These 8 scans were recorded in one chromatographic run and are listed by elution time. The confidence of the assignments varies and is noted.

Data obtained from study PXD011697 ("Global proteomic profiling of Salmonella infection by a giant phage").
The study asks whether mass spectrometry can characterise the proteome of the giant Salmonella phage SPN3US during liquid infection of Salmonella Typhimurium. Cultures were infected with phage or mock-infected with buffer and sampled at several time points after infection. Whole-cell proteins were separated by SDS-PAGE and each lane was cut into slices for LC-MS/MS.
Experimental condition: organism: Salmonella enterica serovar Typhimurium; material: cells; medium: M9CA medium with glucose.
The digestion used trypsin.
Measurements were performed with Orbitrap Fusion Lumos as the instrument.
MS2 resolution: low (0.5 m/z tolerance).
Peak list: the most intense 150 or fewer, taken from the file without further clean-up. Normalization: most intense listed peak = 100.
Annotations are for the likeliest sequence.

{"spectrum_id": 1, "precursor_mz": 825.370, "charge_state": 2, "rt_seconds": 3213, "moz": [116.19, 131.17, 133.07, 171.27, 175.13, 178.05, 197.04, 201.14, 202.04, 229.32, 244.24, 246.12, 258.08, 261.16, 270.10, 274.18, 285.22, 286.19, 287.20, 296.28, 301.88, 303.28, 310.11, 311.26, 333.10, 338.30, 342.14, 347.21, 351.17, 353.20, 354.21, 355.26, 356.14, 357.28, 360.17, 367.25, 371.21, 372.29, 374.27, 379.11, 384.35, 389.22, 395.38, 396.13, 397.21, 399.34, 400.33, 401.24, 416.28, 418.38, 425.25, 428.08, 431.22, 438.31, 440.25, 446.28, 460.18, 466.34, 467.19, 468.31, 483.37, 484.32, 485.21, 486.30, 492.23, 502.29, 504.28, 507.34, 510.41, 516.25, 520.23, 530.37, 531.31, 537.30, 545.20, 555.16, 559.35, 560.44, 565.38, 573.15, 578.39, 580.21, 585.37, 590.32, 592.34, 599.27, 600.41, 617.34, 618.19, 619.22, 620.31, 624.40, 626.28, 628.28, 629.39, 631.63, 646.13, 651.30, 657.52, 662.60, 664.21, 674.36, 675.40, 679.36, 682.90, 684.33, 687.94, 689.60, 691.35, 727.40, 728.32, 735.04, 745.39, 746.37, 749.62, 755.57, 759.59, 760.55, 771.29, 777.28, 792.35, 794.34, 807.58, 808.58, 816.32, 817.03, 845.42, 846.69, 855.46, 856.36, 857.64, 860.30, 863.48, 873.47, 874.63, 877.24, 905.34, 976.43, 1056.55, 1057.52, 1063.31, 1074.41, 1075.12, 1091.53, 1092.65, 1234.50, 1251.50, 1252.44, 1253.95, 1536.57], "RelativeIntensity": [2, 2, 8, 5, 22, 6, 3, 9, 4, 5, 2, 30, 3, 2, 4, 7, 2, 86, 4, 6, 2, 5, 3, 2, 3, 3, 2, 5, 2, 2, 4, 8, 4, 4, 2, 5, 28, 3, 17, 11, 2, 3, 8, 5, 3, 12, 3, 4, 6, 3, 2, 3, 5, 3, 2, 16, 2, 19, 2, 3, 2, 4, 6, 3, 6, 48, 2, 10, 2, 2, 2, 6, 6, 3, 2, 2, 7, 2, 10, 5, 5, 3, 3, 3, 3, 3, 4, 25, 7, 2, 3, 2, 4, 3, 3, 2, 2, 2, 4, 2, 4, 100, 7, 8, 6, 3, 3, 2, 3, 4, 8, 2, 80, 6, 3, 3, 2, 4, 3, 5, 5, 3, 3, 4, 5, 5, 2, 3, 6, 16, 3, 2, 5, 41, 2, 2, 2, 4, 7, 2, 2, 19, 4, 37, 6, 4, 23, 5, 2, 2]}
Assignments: 175.13: y1; 246.12: y2; 374.27: y3; 502.29: y4; 617.34: y5; 674.36: y6; 745.39: y7; 873.47: y8; 1091.53: y9; 1251.50: y10; 286.19: b3; 399.34: b4; 559.35: b5; 777.28: b6; 905.34: b7; 976.43: b8; 484.32: y4-H2O; 727.40: y7-H2O; 728.32: y7-NH3; 855.46: y8-H2O; 856.36: y8-NH3; 1074.41: y9-NH3; 1234.50: y10-NH3; 371.21: a4; 400.33: b4 isotope; 560.44: b5 isotope; 618.19: y5 isotope; 675.40: y6 isotope; 746.37: y7 isotope; 874.63: y8 isotope; 1092.65: y9 isotope; 1252.44: y10 isotope
ID: IGDLC[Carbamidomethyl]W[Dioxidation]QAGDQQAR, 90%
Explained intensity: 59%; Backbone bonds with an ion: 11 of 13

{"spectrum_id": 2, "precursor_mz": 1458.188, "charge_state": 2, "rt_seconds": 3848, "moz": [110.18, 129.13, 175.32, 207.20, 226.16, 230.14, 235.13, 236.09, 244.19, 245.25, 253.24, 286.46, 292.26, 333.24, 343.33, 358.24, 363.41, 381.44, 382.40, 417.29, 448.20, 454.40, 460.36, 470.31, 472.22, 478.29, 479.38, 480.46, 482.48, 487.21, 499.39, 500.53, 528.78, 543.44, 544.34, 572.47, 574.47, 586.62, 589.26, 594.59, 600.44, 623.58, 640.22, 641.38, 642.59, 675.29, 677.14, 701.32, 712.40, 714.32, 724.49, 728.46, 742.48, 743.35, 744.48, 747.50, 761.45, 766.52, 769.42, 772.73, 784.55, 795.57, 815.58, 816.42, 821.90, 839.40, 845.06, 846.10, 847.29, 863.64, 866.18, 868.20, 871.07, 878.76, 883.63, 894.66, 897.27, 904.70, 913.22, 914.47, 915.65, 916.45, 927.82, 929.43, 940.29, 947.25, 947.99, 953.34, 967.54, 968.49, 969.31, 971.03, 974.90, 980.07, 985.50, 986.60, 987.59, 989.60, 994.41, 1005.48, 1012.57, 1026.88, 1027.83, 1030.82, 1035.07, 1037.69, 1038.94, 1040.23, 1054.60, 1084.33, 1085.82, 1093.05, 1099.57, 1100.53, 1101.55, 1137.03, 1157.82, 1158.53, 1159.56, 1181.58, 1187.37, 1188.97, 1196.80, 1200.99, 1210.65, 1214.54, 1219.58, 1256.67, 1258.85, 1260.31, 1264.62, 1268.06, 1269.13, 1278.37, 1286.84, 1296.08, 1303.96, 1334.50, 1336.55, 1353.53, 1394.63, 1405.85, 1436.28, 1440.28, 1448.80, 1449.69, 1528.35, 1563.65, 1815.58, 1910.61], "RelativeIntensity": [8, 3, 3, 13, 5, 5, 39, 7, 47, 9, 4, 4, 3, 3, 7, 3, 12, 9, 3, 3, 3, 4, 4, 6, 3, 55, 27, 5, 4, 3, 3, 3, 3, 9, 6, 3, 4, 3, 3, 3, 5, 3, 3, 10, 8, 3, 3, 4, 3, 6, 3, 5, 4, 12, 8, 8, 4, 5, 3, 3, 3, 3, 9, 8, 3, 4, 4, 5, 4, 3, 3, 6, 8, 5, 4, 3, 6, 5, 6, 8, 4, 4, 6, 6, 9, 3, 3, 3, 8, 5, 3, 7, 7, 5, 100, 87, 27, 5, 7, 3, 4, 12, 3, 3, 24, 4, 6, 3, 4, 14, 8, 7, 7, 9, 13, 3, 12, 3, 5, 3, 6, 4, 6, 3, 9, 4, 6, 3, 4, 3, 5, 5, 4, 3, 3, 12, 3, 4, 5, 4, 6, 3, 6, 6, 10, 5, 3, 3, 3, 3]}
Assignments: 244.19: y2; 381.44: y3; 478.29: y4; 641.38: y5; 728.46: y6; 815.58: y7; 985.50: y9; 1100.53: y10; 1157.82: y20²⁺; 343.33: b3; 472.22: b4; 600.44: b5; 129.13: y1-H2O; 226.16: y2-H2O; 460.36: y4-H2O; 967.54: y9-H2O; 714.32: b6-NH3; 110.18: imm(H); 382.40: y3 isotope
ID: LTQEQMDNFRQEVHGN[Deamidated]GLSSYPHPK isolated at M+2, 90%
Explained intensity: 27%; Backbone bonds with an ion: 11 of 24

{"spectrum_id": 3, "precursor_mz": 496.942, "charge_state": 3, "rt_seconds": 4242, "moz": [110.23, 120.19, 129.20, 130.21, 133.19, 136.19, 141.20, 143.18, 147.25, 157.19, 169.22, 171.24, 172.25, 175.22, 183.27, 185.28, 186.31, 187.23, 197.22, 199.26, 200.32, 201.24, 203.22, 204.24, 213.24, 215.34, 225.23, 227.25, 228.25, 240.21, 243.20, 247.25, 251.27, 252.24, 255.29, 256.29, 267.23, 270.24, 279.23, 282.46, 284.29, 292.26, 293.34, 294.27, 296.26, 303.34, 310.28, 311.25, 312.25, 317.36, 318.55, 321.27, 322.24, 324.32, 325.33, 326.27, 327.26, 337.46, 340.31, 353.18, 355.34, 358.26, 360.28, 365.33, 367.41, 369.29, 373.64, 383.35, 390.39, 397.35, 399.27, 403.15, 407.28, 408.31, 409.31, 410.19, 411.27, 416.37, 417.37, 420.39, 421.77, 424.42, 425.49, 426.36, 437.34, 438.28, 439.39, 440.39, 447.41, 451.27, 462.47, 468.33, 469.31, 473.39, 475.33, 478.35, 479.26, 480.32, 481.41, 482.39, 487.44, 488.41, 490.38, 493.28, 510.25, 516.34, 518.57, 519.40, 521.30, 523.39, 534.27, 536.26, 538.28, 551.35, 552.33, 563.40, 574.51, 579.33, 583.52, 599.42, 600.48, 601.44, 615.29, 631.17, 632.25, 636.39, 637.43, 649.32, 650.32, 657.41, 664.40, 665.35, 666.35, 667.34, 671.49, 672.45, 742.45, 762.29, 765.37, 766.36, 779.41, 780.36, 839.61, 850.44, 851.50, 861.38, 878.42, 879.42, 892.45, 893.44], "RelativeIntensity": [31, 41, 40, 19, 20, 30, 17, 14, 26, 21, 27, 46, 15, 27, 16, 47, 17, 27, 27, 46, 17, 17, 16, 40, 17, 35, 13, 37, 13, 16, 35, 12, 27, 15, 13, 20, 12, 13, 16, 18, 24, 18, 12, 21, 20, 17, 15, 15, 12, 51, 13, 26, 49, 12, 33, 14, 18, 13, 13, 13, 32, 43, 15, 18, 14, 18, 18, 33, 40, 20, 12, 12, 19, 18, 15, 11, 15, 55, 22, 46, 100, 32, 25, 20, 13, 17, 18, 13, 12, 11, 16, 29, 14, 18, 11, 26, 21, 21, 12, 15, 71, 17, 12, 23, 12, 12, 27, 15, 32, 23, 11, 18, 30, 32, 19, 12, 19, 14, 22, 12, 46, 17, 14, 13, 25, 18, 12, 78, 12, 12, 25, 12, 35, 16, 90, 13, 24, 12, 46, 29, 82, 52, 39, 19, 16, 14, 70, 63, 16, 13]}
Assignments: 147.25: y1; 204.24: y2; 317.36: y3; 416.37: y4; 487.44: y5; 600.48: y6; 839.61: y9; 420.39: y9²⁺; 243.20: b2; 358.26: b3; 521.30: b4; 649.32: b5; 129.20: y1-H2O; 225.23: b2-H2O; 671.49: y7 or b13²⁺; 136.19: imm(Y); 488.41: y5 isotope; 601.44: y6 isotope; 650.32: b5 isotope
ID: IEDYQPAALAVLGK isolated at M+1, 99%
Explained intensity: 21%; Backbone bonds with an ion: 10 of 13

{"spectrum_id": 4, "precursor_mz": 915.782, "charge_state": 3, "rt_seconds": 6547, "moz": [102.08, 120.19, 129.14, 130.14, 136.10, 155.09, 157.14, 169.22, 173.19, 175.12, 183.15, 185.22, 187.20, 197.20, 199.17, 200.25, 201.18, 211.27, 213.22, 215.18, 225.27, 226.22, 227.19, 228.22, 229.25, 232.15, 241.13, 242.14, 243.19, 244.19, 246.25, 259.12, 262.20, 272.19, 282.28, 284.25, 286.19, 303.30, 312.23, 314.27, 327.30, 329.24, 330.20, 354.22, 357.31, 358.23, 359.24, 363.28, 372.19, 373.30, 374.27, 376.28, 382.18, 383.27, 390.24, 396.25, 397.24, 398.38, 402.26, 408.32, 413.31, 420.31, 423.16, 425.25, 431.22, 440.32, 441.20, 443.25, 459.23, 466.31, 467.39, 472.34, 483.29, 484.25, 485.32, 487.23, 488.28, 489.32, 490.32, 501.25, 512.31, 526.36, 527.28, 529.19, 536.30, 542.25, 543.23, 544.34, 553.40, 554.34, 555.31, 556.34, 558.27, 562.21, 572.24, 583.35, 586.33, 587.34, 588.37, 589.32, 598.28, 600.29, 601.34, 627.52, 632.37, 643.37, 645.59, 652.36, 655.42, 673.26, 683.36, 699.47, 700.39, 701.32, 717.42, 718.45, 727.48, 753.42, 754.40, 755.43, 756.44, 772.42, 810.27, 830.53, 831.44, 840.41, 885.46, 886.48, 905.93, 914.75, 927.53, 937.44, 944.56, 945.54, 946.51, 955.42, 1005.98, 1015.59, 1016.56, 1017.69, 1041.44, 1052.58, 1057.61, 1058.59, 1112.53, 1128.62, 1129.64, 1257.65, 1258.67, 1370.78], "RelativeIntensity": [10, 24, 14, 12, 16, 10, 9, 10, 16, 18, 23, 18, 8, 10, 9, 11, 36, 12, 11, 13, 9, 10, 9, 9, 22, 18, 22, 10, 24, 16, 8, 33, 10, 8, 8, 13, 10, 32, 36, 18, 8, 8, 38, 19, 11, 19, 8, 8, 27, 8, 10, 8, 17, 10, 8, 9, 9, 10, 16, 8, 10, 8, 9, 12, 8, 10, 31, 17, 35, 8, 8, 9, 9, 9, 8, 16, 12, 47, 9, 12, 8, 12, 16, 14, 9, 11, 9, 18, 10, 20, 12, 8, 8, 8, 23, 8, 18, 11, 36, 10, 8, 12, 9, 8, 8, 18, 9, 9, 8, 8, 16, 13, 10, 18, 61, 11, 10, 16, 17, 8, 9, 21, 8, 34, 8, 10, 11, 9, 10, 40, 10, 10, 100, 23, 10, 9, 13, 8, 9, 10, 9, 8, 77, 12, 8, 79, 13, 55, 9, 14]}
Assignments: 489.32: y4; 588.37: y5; 717.42: y6; 944.56: y8; 1057.61: y9; 1128.62: y10; 1257.65: y11; 1016.56: y19²⁺; 358.23: b3; 600.29: b5; 129.14: y1-H2O; 243.19: y2-NH3; 927.53: y8-NH3; 201.18: a2; 330.20: a3; 490.32: y4 isotope; 589.32: y5 isotope; 718.45: y6 isotope; 945.54: y8 isotope; 1058.59: y9 isotope; 1129.64: y10 isotope; 1258.67: y11 isotope
ID: LN[Deamidated]EQNNANNSASETEALRAEVTQLK, 50% or LNEQN[Deamidated]NANNSASETEALRAEVTQLK, 20%

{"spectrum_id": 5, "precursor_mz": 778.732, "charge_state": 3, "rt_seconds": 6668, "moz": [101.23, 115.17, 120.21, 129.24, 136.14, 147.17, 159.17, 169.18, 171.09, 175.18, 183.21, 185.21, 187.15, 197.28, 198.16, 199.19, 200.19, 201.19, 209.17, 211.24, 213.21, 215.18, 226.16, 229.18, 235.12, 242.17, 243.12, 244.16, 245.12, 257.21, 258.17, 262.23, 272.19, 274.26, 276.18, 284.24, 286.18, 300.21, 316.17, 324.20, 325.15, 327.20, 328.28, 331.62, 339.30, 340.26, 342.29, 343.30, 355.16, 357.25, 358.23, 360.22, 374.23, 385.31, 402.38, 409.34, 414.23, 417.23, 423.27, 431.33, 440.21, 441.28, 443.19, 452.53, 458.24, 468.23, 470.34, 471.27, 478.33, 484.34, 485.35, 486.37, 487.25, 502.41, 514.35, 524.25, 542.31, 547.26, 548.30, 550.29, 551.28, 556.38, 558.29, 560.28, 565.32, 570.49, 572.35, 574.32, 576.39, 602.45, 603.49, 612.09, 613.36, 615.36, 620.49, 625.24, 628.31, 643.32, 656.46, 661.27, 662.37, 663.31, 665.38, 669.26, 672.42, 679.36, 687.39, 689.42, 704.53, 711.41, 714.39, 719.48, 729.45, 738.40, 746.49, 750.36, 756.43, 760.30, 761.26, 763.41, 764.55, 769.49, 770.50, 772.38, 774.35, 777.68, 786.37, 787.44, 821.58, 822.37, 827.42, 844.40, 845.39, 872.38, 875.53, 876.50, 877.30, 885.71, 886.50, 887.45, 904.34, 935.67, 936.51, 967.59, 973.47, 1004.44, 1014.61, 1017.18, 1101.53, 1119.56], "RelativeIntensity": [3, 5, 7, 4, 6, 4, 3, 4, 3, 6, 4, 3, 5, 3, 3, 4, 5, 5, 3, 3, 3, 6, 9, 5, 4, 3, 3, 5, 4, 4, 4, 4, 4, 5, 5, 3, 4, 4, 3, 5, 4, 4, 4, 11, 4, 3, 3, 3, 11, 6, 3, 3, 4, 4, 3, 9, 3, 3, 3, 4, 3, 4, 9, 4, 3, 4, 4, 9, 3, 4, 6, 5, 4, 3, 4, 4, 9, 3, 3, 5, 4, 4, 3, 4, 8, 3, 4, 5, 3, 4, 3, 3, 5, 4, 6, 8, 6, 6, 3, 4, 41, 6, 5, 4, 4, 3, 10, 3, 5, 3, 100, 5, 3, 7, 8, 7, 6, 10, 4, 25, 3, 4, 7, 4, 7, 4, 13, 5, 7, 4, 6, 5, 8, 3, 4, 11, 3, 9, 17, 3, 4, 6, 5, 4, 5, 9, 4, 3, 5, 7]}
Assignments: 175.18: y1; 262.23: y2; 409.34: y3; 565.32: y5; 662.37: y6; 763.41: y7; 876.50: y8; 1004.44: y9; 1119.56: y10; 661.27: b6; 774.35: b7; 845.39: b8; 973.47: b9; 786.37: b14²⁺; 471.27: b4-H2O; 331.62: y6²⁺ or b6²⁺; 542.31: b10-H2O²⁺ or b5-H2O; 663.31: y6 isotope; 764.55: y7 isotope; 877.30: y8 isotope
ID: EPDFATLAQQLDQLTPGVFSR isolated at M+1, 99%
Explained intensity: 22%; Backbone bonds with an ion: 13 of 20

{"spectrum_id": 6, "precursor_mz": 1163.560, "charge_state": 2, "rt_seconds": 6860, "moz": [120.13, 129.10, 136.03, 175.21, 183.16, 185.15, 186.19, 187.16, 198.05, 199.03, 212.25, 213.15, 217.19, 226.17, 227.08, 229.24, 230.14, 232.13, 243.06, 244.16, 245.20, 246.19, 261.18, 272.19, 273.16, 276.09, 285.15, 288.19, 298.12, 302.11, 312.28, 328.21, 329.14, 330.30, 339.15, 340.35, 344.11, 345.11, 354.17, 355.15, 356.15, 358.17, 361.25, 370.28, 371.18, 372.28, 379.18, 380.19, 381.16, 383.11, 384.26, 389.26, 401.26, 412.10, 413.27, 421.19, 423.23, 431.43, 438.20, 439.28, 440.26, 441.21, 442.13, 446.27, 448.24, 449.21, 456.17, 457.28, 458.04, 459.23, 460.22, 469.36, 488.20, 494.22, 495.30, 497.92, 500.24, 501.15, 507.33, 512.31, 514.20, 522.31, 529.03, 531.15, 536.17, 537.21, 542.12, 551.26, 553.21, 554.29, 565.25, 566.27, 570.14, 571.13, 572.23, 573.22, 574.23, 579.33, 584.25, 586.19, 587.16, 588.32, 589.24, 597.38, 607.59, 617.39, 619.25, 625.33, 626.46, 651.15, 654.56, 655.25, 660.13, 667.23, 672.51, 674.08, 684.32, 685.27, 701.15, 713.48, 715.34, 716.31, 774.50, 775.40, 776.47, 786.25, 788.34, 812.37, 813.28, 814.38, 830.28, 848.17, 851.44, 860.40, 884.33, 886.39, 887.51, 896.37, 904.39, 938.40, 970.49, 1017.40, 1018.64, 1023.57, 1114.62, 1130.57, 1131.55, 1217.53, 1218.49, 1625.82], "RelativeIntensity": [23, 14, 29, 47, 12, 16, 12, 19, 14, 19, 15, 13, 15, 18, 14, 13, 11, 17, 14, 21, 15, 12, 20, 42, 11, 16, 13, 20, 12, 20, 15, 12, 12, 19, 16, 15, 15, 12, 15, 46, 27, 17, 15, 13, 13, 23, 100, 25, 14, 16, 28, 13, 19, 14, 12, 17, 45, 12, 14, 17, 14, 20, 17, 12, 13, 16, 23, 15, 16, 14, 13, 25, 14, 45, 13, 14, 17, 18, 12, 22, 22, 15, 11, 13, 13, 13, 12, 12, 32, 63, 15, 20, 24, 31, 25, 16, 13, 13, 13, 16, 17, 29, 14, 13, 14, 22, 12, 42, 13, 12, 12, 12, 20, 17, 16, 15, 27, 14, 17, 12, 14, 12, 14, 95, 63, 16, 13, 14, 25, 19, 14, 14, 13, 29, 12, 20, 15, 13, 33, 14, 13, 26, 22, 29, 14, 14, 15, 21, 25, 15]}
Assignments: 175.21: y1; 379.18: y3; 494.22: y4; 565.25: y5; 775.40: y7; 904.39: y8; 1017.40: y9; 1130.57: y10; 244.16: b2; 372.28: b3; 588.32: b5; 830.28: b7; 886.39: y8-H2O; 354.17: b3-H2O; 355.15: b3-NH3; 456.17: b4-NH3; 570.14: b5-H2O; 571.13: b5-NH3; 684.32: b6-NH3; 812.37: b7-H2O; 813.28: b7-NH3; 344.11: a3; 120.13: imm(F); 380.19: y3 isotope; 495.30: y4 isotope; 589.24: b5 isotope; 685.27: b6-NH3 isotope
ID: QDQTDIEMFSLLEPIADGFR isolated at M+1, 99%
Explained intensity: 27%; Backbone bonds with an ion: 12 of 19

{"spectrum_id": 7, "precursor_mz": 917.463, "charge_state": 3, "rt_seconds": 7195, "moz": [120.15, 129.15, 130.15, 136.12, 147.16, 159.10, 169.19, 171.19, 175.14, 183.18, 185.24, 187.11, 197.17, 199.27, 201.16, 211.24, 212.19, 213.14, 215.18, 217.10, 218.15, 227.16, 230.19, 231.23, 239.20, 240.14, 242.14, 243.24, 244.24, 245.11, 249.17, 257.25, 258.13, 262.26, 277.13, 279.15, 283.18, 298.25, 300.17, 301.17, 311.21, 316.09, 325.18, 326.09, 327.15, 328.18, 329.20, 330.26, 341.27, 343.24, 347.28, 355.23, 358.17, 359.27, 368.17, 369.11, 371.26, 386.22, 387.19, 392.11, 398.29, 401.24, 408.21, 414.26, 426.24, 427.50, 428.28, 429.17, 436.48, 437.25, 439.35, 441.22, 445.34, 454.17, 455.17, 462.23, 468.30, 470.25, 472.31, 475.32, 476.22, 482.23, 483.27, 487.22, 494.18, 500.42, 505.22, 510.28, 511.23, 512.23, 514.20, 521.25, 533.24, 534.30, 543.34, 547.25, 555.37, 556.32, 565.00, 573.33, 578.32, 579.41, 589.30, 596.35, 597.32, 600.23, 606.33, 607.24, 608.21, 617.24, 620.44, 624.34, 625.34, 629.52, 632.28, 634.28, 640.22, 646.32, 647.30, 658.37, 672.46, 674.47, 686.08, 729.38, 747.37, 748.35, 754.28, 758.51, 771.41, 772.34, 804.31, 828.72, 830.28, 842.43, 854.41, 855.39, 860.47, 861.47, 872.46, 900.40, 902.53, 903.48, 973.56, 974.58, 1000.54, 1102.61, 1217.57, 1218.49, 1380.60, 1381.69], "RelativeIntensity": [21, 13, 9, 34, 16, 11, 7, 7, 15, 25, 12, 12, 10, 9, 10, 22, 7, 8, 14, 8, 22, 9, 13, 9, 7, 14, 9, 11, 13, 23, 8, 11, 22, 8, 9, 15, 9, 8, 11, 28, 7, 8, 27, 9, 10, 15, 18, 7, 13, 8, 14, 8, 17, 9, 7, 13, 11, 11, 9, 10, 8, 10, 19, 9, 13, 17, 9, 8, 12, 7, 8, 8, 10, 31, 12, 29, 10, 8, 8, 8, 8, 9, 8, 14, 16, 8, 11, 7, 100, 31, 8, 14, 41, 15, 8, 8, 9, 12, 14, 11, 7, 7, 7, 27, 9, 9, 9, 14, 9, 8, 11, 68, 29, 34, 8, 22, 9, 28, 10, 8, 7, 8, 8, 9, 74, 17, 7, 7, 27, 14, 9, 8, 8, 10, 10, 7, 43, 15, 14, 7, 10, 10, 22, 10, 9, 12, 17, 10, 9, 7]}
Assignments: 147.16: y1; 218.15: y2; 347.28: y3; 462.23: y4; 533.24: y5; 646.32: y6; 747.37: y7; 860.47: y8; 973.56: y9; 1102.61: y10; 1217.57: y11; 1380.60: y12; 211.24: b2; 325.18: b3; 454.17: b4; 511.23: b5; 624.34: b6; 771.41: b7; 872.46: b8; 1000.54: b9; 629.52: b11²⁺; 686.08: b12²⁺; 201.16: y2-NH3; 329.20: y3-H2O; 729.38: y7-H2O; 842.43: y8-H2O; 494.18: b5-NH3; 606.33: b6-H2O; 754.28: b7-NH3; 854.41: b8-H2O; 758.51: b13-H2O²⁺; 183.18: a2; 426.24: a4; 596.35: a6; 120.15: imm(F); 136.12: imm(Y); 455.17: b4 isotope; 512.23: b5 isotope; 534.30: y5 isotope; 625.34: b6 isotope; 647.30: y6 isotope; 748.35: y7 isotope; 772.34: b7 isotope; 861.47: y8 isotope; 974.58: y9 isotope; 1218.49: y11 isotope; 1381.69: y12 isotope
ID: [Delta:H(2)C(2)]-LANEGIFTQQELYDELLTLADEAK, 90%
Explained intensity: 50%; Backbone bonds with an ion: 21 of 23

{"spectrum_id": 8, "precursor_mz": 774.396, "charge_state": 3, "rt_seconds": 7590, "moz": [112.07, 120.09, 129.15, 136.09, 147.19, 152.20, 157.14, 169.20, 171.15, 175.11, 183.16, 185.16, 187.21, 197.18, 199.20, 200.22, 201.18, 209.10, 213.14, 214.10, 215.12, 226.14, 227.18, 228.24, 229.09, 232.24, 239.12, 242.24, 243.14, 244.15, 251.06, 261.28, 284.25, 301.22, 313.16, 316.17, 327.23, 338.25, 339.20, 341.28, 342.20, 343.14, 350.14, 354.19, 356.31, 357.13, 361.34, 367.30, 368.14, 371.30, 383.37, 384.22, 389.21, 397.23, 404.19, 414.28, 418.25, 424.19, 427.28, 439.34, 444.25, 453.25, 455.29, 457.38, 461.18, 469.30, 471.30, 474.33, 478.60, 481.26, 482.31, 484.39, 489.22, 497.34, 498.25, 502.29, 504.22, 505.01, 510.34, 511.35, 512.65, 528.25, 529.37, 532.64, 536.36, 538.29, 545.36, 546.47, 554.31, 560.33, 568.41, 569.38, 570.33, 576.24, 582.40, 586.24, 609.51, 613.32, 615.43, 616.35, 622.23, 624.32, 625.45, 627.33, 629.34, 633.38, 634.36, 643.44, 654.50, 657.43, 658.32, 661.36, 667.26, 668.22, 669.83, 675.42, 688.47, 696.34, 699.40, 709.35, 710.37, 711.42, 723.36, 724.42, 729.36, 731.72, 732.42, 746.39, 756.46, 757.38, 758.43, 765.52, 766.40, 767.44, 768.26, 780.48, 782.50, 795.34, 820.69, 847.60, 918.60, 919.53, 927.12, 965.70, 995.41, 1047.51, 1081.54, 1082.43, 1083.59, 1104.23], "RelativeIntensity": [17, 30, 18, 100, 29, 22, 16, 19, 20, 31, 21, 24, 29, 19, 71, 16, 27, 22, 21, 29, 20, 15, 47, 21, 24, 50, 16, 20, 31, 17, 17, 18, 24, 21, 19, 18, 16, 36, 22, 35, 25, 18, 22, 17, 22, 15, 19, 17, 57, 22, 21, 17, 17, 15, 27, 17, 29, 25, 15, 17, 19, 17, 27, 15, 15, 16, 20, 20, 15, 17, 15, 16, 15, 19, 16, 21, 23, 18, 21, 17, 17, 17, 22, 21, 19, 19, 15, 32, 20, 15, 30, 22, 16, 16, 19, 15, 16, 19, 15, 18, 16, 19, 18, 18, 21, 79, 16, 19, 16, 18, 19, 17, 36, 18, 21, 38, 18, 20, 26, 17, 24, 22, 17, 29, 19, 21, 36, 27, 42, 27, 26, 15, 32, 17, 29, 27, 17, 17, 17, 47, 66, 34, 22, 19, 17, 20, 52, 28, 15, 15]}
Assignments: 175.11: y1; 232.24: y2; 404.19: y4; 461.18: y5; 746.39: y15²⁺; 1047.51: y21²⁺; 1104.23: y22²⁺; 227.18: b2; 284.25: b3; 397.23: b4; 675.42: b6; 199.20: a2; 136.09: imm(Y)
ID: LLGLDYPGGPMLSKMASQGTAGR isolated at M+1, 65%